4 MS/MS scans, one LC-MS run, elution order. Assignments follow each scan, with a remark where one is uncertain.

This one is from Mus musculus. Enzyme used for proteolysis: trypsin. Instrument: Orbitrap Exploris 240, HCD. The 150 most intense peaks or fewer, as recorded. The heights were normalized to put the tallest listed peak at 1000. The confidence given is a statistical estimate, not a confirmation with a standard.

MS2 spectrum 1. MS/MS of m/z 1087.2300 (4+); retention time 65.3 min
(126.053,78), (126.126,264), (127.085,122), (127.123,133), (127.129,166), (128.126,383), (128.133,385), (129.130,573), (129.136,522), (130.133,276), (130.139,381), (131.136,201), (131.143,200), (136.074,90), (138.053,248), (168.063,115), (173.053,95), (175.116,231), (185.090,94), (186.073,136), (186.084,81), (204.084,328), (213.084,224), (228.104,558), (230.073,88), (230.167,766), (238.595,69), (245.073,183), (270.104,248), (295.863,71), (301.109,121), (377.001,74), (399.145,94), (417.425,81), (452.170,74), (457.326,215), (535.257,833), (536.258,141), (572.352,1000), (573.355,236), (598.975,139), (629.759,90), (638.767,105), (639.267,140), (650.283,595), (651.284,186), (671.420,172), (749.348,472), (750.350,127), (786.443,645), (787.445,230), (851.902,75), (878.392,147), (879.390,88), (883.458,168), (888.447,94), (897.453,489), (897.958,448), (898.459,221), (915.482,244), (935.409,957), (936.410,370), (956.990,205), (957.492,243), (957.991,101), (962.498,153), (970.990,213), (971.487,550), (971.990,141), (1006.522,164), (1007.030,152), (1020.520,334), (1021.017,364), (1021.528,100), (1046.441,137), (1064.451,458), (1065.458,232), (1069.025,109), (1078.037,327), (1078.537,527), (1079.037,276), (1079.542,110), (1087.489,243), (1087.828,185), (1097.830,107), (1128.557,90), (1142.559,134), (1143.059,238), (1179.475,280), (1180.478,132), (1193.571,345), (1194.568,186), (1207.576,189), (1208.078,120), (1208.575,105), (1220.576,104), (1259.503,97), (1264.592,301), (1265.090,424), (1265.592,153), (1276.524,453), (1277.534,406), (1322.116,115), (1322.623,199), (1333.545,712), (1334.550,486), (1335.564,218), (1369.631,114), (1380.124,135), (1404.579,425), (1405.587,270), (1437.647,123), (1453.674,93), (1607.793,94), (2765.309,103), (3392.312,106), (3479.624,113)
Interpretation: K[TMT6plex]VDVDEYDENK[TMT6plex]FVDEEDGGDGQAGPDEGEVDSC[Carbamidomethyl]LR
P(correct): 99%
Other possibilities: n/a
Peak labels:
175.116: y1 +R
535.257: y4 +SC[Carbamidomethyl]L
650.283: y5 +D
749.348: y6 +V
878.392: y7 +E
935.409: y8 +G
1064.451: y9 +E
1179.475: y10 +D
1276.524: y11 +P
638.767: y11^2
1333.545: y12 +G
1404.579: y13 +A
457.326: b2 +K[TMT6plex]V
572.352: b3 +D
671.420: b4 +V
786.443: b5 +D
915.482: b6 +E
1078.537: b7 +Y
1193.571: b8 +D
897.453: b11^2 +ENK[TMT6plex]
970.990: b12^2 +F
1020.520: b13^2 +V
1078.037: b14^2 +D
1142.559: b15^2 +E
1264.592: b17^2 +ED
1046.441: y9-18
1259.503: y11-17
629.759: y11-18^2
888.447: b11-18^2
1069.025: b14-18^2
173.053: internal DG
185.090: internal PD-28
186.084: internal GQ
213.084: internal PD
230.073: internal DGG
245.073: internal DE
270.104: internal GPD
301.109: internal DGQ
399.145: internal GPDE
136.074: immonium Y
230.167: whole tag
126.126: reporter ion
127.123: reporter ion
127.129: reporter ion
128.126: reporter ion
128.133: reporter ion
129.130: reporter ion
129.136: reporter ion
130.133: reporter ion
130.139: reporter ion
131.136: reporter ion
131.143: reporter ion
536.258: y4 iso1
573.355: b3 iso1
639.267: y11^2 iso1
651.284: y5 iso1
750.350: y6 iso1
787.445: b5 iso1
879.390: y7 iso1
897.958: b11^2 iso1
898.459: b11^2 iso2
936.410: y8 iso1
1021.017: b13^2 iso1
1065.458: y9 iso1
1079.542: b7 iso1
1143.059: b15^2 iso1
1180.478: y10 iso1
1194.568: b8 iso1
1265.090: b17^2 iso1
1265.592: b17^2 iso2
1277.534: y11 iso1
1334.550: y12 iso1
1335.564: y12 iso2
1405.587: y13 iso1

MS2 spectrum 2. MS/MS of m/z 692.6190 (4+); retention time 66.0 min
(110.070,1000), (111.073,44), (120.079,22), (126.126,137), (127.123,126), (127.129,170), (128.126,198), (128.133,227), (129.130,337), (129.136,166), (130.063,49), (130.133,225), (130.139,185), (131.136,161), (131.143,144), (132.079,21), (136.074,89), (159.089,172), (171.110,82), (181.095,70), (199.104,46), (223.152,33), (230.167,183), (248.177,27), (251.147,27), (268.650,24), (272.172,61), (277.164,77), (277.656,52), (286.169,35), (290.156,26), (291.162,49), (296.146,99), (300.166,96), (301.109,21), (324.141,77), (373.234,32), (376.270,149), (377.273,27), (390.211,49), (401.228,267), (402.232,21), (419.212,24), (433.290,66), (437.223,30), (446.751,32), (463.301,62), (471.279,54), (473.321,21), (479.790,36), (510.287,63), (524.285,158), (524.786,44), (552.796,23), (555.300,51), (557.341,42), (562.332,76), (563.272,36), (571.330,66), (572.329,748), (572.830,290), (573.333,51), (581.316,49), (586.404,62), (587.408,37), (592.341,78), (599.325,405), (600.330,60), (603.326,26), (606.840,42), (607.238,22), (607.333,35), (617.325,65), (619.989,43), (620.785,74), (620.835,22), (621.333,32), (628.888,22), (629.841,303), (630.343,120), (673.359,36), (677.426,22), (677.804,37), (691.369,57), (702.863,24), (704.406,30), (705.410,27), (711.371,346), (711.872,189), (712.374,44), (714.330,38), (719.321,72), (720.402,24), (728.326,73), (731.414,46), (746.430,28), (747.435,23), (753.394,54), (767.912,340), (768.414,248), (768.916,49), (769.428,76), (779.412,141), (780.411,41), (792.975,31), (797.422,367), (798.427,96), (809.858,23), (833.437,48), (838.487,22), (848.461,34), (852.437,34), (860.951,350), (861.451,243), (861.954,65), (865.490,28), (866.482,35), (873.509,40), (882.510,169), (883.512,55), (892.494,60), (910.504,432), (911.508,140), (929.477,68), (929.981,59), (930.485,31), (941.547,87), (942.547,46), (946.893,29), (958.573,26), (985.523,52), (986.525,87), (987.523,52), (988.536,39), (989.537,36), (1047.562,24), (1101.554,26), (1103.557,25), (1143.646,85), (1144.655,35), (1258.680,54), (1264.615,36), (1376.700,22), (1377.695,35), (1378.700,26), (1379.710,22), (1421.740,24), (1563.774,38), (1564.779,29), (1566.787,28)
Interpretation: [TMT6plex]-GNPTPTLHWLYN[Deamidated]GQPLRESK[TMT6plex]
P(correct): 99%
Other possibilities: n/a
Peak labels:
376.270: y1 +K[TMT6plex]
463.301: y2 +S
592.341: y3 +E
958.573: y6 +PLR
479.790: y6^2
1143.646: y8 +GQ
572.329: y8^2
1258.680: y9 +N[Deamidated]
629.841: y9^2
1421.740: y10 +Y
711.371: y10^2
767.912: y11^2 +L
860.951: y12^2 +W
929.477: y13^2 +H
619.989: y13^3
401.228: b2 +[TMT6plex]-GN
599.325: b4 +PT
797.422: b6 +PT
910.504: b7 +L
1047.562: b8 +H
524.285: b8^2
617.325: b9^2 +W
731.414: y4-17
941.547: y6-17
471.279: y6-17^2
620.835: y9-18^2
621.333: y9-17^2
702.863: y10-17^2
852.437: y12-17^2
581.316: b4-18
779.412: b6-18
892.494: b7-18
373.234: a2
571.330: a4
769.428: a6
882.510: a7
171.110: internal PT-28
181.095: internal PT-18
199.104: internal PT
223.152: internal LH-28
251.147: internal LH
272.172: internal WL-28
296.146: internal HW-28
300.166: internal WL
301.109: internal N[Deamidated]GQ
324.141: internal HW
437.223: internal LHW
510.287: internal PTPTL
110.070: immonium H
136.074: immonium Y
159.089: immonium W
230.167: whole tag
126.126: reporter ion
127.123: reporter ion
127.129: reporter ion
128.126: reporter ion
128.133: reporter ion
129.130: reporter ion
129.136: reporter ion
130.133: reporter ion
130.139: reporter ion
131.136: reporter ion
131.143: reporter ion
111.073: immonium H iso1
377.273: y1 iso1
402.232: b2 iso1
524.786: b8^2 iso1
572.830: y8^2 iso1
573.333: y8^2 iso2
600.330: b4 iso1
630.343: y9^2 iso1
711.872: y10^2 iso1
712.374: y10^2 iso2
768.414: y11^2 iso1
768.916: y11^2 iso2
780.411: b6-18 iso1
798.427: b6 iso1
861.451: y12^2 iso1
861.954: y12^2 iso2
883.512: a7 iso1
911.508: b7 iso1
929.981: y13^2 iso1
930.485: y13^2 iso2
942.547: y6-17 iso1
1144.655: y8 iso1

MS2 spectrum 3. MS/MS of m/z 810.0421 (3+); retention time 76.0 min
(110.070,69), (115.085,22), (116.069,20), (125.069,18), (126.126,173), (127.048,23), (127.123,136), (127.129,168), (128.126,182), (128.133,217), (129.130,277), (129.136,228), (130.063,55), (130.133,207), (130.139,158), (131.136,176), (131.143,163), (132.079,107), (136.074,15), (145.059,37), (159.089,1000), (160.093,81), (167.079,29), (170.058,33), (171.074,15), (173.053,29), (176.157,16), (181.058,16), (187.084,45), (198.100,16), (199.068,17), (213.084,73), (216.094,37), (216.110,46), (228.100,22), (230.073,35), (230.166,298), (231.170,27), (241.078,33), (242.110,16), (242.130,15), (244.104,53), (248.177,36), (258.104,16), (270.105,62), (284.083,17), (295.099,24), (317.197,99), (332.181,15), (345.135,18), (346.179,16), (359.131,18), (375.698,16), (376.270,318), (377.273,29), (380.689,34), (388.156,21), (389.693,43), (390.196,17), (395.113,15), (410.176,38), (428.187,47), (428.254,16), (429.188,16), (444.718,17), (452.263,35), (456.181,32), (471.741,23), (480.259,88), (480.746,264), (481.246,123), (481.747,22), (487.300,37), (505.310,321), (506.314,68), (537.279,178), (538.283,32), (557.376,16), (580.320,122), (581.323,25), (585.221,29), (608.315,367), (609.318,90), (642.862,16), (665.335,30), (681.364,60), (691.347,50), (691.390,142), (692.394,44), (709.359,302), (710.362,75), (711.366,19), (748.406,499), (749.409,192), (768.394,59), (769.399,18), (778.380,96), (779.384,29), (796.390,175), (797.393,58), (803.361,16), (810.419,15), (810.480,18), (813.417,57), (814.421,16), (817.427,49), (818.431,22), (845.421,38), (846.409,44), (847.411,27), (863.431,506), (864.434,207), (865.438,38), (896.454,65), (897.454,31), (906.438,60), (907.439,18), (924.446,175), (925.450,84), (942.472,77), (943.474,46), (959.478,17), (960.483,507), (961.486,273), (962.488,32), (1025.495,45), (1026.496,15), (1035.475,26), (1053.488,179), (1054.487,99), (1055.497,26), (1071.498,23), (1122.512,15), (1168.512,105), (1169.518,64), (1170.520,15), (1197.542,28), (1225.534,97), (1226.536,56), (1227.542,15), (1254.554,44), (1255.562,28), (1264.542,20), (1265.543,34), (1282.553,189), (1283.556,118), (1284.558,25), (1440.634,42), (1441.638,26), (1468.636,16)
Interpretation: [TMT6plex]-SYGATSQEN[Deamidated]GGWPN[Deamidated]GWEK[TMT6plex]
P(correct): 99%
Other possibilities: n/a
Peak labels:
376.270: y1 +K[TMT6plex]
505.310: y2 +E
691.390: y3 +W
748.406: y4 +G
863.431: y5 +N[Deamidated]
960.483: y6 +P
480.746: y6^2
317.197: b1 +[TMT6plex]-S
480.259: b2 +Y
537.279: b3 +G
608.315: b4 +A
709.359: b5 +T
796.390: b6 +S
924.446: b7 +Q
1053.488: b8 +E
1168.512: b9 +N[Deamidated]
1225.534: b10 +G
1282.553: b11 +G
1468.636: b12 +W
487.300: y2-18
845.421: y5-18
846.409: y5-17
942.472: y6-18
471.741: y6-18^2
691.347: b5-18
778.380: b6-18
906.438: b7-18
1035.475: b8-18
1264.542: b11-18
452.263: a2
580.320: a4
681.364: a5
768.394: a6
896.454: a7
1025.495: a8
1197.542: a10
1254.554: a11
1440.634: a12
145.059: internal N[Deamidated]G-28
173.053: internal N[Deamidated]G
213.084: internal PN[Deamidated]
216.094: internal SQ
216.110: internal GW-28
230.073: internal N[Deamidated]GG
244.104: internal GW
258.104: internal QE
270.105: internal PN[Deamidated]G
345.135: internal SQE
359.131: internal N[Deamidated]GW
456.181: internal GWPN[Deamidated]
585.221: internal PN[Deamidated]GWE
136.074: immonium Y
159.089: immonium W
230.166: whole tag
126.126: reporter ion
127.123: reporter ion
127.129: reporter ion
128.126: reporter ion
128.133: reporter ion
129.130: reporter ion
129.136: reporter ion
130.133: reporter ion
130.139: reporter ion
131.136: reporter ion
131.143: reporter ion
160.093: immonium W iso1
231.170: whole tag iso1
377.273: y1 iso1
481.246: y6^2 iso1
481.747: y6^2 iso2
506.314: y2 iso1
538.283: b3 iso1
581.323: a4 iso1
609.318: b4 iso1
692.394: y3 iso1
710.362: b5 iso1
711.366: b5 iso2
749.409: y4 iso1
769.399: a6 iso1
779.384: b6-18 iso1
797.393: b6 iso1
847.411: y5-17 iso1
864.434: y5 iso1
865.438: y5 iso2
897.454: a7 iso1
907.439: b7-18 iso1
925.450: b7 iso1
943.474: y6-18 iso1
961.486: y6 iso1
962.488: y6 iso2
1026.496: a8 iso1
1054.487: b8 iso1
1055.497: b8 iso2
1169.518: b9 iso1
1170.520: b9 iso2
1226.536: b10 iso1
1227.542: b10 iso2
1255.562: a11 iso1
1283.556: b11 iso1
1284.558: b11 iso2
1441.638: a12 iso1

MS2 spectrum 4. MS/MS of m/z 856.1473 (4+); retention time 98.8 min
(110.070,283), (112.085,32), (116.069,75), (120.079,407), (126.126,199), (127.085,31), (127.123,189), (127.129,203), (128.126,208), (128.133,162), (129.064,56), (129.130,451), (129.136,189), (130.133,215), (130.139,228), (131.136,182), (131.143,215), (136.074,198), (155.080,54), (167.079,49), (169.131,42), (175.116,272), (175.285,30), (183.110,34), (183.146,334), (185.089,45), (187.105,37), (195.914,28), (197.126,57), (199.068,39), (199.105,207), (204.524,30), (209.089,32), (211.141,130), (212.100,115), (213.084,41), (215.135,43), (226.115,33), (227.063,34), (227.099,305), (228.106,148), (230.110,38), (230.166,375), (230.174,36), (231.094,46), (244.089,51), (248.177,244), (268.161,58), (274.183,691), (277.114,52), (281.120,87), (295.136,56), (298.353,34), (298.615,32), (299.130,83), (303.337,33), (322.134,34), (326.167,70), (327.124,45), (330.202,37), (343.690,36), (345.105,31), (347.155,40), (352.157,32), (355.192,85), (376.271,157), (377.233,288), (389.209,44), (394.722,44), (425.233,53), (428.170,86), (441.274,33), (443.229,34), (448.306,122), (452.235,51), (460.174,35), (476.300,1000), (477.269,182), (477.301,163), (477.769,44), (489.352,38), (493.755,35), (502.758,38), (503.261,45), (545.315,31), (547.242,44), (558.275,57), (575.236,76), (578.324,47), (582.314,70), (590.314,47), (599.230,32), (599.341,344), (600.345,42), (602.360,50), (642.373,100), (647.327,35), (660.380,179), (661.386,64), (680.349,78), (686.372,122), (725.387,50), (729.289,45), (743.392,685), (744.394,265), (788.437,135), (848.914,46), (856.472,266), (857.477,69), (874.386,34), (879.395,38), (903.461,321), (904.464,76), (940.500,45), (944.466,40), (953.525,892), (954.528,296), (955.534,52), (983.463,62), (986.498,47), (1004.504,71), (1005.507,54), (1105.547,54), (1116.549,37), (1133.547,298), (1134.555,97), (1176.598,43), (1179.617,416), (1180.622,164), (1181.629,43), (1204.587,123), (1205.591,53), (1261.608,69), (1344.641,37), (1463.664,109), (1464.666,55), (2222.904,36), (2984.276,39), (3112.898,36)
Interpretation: [TMT6plex]-FVPSQDTEAGSDM[Oxidation]GPGGSFEPEPLGSPLDVR via the M+1 peak
P(correct): 70%
Other possibilities: [TMT6plex]-FVPSQDTEAGSDMGP[Oxidation]GGSFEPEPLGSPLDVR via the M+1 peak (prob. 25%)
The doubt is over which residue is modified.
Peak labels under the best match:
175.116: y1 +R
274.183: y2 +V
389.209: y3 +D
599.341: y5 +PL
686.372: y6 +S
343.690: y6^2
743.392: y7 +G
953.525: y9 +PL
477.269: y9^2
1179.617: y11 +PE
590.314: y11^2
377.233: b1 +[TMT6plex]-F
476.300: b2 +V
660.380: b4 +PS
788.437: b5 +Q
903.461: b6 +D
1004.504: b7 +T
1133.547: b8 +E
1204.587: b9 +A
1261.608: b10 +G
1463.664: b12 +SD
582.314: y5-17
725.387: y7-18
642.373: b4-18
986.498: b7-18
448.306: a2
1176.598: a9
127.085: internal GP-28
129.064: internal AG
155.080: internal GP
167.079: internal PS-18
169.131: internal VP-28
183.146: internal PL-28
185.089: internal PS
197.126: internal VP
199.105: internal EP-28
209.089: internal EP-18
211.141: internal PL
212.100: internal GPG
213.084: internal TE-18
227.099: internal EP
231.094: internal TE
244.089: internal QD
268.161: internal PLG
277.114: internal FE
299.130: internal PGGS
326.167: internal PLD
355.192: internal PLGS
425.233: internal PLDV
428.170: internal PSQD
575.236: internal PGGSFE
112.085: immonium R-17
120.079: immonium F
230.166: whole tag
126.126: reporter ion
127.123: reporter ion
127.129: reporter ion
128.126: reporter ion
128.133: reporter ion
129.130: reporter ion
129.136: reporter ion
130.133: reporter ion
130.139: reporter ion
131.136: reporter ion
131.143: reporter ion
477.301: b2 iso1
477.769: y9^2 iso1
600.345: y5 iso1
661.386: b4 iso1
744.394: y7 iso1
904.464: b6 iso1
954.528: y9 iso1
955.534: y9 iso2
1005.507: b7 iso1
1134.555: b8 iso1
1180.622: y11 iso1
1181.629: y11 iso2
1205.591: b9 iso1
1464.666: b12 iso1